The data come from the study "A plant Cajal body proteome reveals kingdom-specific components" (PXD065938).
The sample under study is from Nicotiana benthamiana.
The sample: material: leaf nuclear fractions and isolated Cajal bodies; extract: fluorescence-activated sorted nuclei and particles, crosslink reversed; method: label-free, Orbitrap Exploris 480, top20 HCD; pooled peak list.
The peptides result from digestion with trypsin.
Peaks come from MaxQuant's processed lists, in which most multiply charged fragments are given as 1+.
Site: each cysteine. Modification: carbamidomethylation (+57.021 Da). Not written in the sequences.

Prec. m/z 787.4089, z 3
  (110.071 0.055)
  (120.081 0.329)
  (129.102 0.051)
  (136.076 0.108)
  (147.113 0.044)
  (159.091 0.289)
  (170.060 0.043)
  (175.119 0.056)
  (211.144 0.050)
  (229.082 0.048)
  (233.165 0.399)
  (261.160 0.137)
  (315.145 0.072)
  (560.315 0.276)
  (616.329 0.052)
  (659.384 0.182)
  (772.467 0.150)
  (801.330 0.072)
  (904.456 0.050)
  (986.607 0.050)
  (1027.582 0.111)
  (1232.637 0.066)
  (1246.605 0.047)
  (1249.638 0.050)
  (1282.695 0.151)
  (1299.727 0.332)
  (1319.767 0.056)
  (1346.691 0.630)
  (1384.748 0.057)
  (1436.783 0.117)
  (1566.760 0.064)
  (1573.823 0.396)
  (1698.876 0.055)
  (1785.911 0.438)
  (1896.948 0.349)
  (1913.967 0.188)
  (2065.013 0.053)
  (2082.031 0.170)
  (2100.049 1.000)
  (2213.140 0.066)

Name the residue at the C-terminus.
R = arginine.

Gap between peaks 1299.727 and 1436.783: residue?
For a gap of 137.056, the match is histidine (H), with residue mass 137.059.

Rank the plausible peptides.
1. FIWQSFDHPTDTLLVGQSLR (confidence 99%)

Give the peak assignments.
- y(1) +R, 175.119
- y(5), 560.315
- y(6) +V, 659.384
- y(7) +L, 772.467
- y(9) +TL, 986.607
- y(12) +PTD, 1299.727
- y(13) +H, 1436.783
- y(15) +FD, 1698.876
- y(16) +S, 1785.911
- y(17) +Q, 1913.967
- y(18) +W, 2100.049
- y(19) +I, 2213.140
- b(2) +FI, 261.160
- y(12)-17, 1282.695
- y(17)-17, 1896.948
- y(18)-18, 2082.031
- a(2), 233.165
- int WQ, 315.145
- imm H, 110.071
- imm F, 120.081
- imm W, 159.091

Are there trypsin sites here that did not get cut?
Missed cleavages: none.